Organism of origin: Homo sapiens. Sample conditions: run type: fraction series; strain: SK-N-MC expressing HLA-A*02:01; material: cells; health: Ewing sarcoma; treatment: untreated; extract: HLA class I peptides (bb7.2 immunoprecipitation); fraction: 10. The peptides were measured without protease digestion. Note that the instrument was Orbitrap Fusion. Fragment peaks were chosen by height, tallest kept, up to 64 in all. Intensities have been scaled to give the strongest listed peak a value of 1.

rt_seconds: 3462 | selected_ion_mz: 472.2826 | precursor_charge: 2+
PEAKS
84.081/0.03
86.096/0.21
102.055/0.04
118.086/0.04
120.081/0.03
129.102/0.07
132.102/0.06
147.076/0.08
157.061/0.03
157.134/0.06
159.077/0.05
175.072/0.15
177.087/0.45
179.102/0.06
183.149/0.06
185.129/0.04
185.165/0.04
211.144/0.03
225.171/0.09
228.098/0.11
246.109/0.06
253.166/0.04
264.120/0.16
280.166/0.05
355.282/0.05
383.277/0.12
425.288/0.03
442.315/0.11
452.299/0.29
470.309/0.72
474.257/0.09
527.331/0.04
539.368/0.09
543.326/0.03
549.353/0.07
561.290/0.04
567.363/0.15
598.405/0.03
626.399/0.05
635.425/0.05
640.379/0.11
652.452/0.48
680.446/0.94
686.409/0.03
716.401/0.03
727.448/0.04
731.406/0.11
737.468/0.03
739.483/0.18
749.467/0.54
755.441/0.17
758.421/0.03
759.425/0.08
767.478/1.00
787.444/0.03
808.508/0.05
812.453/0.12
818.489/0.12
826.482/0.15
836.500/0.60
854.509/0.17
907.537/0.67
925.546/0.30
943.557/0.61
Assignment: RLLSGVEAV (99%)
Chemical formula: C41H74N12O13; Mass error: +0.9 ppm; Cleavages seen: 6 of 8; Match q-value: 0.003; Protein: Integrator complex subunit 2 (INTS2, Q9H0H0); Organism: Homo sapiens; Neutral mass: 942.551 Da; Stretches of unproven order: R1-L3
Fragment ions: {"b4": 470.309, "p": 943.557, "b4-H2O": 452.299, "Imm-L/I": 86.096, "b7": 755.441, "b8": 826.482, "b3": 383.277, "a4": 442.315, "y5": 474.257, "b6": 626.399, "a3": 355.282, "a7": 727.448, "b2-NH3": 253.166, "y6": 561.290, "Imm-E": 102.055, "y1": 118.086, "b5": 527.331, "a6": 598.405}
Likely co-fragmented peptide: RLPVTLSSA [z=2] - y2 177.087, y3 264.120, b5 567.363, b6 680.446, b7 767.478, b8 854.509